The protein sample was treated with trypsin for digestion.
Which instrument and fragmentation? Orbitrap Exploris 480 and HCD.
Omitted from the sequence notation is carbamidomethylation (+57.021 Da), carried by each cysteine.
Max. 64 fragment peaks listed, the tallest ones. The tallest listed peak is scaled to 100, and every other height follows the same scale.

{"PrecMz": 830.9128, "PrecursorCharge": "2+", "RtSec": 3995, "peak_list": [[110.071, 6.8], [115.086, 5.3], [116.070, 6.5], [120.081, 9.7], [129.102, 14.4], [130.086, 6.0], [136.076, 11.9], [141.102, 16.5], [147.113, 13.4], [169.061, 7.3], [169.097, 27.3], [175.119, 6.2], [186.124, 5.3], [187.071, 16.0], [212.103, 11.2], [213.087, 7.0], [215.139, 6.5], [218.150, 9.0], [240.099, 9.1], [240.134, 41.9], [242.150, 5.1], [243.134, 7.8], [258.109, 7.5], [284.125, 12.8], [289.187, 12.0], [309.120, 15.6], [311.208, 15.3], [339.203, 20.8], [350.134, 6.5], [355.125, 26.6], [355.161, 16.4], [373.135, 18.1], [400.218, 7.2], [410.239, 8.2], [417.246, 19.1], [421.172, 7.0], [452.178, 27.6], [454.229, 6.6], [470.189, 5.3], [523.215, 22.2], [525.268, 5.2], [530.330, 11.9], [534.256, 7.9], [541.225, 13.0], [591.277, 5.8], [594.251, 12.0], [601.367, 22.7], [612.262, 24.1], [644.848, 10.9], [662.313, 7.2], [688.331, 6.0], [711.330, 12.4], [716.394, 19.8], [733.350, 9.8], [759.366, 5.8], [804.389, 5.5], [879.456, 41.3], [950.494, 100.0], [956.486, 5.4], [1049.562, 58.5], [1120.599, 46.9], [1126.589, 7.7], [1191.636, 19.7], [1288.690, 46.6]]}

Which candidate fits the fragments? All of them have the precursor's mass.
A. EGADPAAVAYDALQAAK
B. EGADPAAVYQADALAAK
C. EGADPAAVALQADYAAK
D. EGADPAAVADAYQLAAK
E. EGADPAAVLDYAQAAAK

A fits best. b and y ion matches: 21 for A, 16 for B, 17 for C, 18 for D and 16 for E.

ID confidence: confident, 99%
Matched peaks: 147.113 (y1) | 218.150 (y2) | 289.187 (y3) | 417.246 (y4) | 530.330 (y5) | 601.367 (y6) | 716.394 (y7) | 879.456 (y8) | 950.494 (y9) | 1049.562 (y10) | 1120.599 (y11) | 1191.636 (y12) | 1288.690 (y13) | 644.848 (y13 2+) | 187.071 (b2) | 258.109 (b3) | 373.135 (b4) | 470.189 (b5) | 541.225 (b6) | 612.262 (b7) | 711.330 (b8) | 129.102 (y1-H2O) | 130.086 (y1-NH3) | 400.218 (y4-NH3) | 169.061 (b2-H2O) | 240.099 (b3-H2O) | 355.125 (b4-H2O) | 452.178 (b5-H2O) | 523.215 (b6-H2O) | 594.251 (b7-H2O) | 141.102 (internal PA-CO) | 169.097 (internal PA) | 213.087 (internal DP) | 240.134 (internal PAA) | 242.150 (internal LQ) | 284.125 (internal ADP) | 339.203 (internal PAAV) | 350.134 (internal AYD) | 355.161 (internal ADPA) | 410.239 (internal PAAVA) | 421.172 (internal AYDA) | 136.076 (immonium Y)